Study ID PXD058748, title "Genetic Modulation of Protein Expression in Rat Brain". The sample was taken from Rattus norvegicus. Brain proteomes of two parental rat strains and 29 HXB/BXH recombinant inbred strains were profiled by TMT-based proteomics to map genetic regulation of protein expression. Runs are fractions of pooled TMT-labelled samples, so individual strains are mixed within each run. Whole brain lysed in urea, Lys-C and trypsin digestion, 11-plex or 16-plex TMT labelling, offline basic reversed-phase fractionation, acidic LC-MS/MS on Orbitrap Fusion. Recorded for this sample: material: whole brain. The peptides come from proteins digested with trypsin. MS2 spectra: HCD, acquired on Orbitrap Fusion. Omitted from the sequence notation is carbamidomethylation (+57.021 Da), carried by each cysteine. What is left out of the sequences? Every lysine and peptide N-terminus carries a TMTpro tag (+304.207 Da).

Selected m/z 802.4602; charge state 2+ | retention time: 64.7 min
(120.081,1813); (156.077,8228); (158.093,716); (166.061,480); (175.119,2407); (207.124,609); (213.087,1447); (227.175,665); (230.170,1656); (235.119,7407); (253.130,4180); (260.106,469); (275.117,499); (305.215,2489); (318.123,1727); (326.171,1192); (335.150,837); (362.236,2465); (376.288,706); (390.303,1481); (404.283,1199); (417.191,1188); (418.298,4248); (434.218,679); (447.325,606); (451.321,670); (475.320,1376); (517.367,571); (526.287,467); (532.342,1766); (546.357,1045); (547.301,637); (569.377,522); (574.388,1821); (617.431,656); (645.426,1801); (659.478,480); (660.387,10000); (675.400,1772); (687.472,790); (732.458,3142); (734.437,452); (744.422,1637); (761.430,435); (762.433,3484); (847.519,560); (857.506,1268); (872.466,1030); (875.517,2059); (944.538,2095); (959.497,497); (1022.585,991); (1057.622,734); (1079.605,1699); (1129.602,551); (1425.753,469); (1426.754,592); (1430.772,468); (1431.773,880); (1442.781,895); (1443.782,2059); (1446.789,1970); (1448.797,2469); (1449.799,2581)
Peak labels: 175.119 y1, 335.150 y2, 434.218 y3, 547.301 y4, 660.387 y5, 872.466 y7, 959.497 y8, 1129.602 y10, 362.236 b1, 475.320 b2, 532.342 b3, 645.426 b4, 732.458 b5, 944.538 b7, 1057.622 b8, 158.093 y1-NH3, 318.123 y2-NH3, 417.191 y3-NH3, 447.325 a2, 617.431 a4, 326.171 int PDL, 305.215 whole tag
Putative peptide: GLGLSPDLIVCR
ID confidence: 99%
Competing matches: none
Mods: only the fixed ones
Bonds covered: 10 of 11
From protein: CTP synthase 2 (Ctps2, Q5U2N0)
Residues: 206-217
Organism: Rattus norvegicus
Precursor neutral mass: 1602.906 Da
Order taken from the database: P6-D7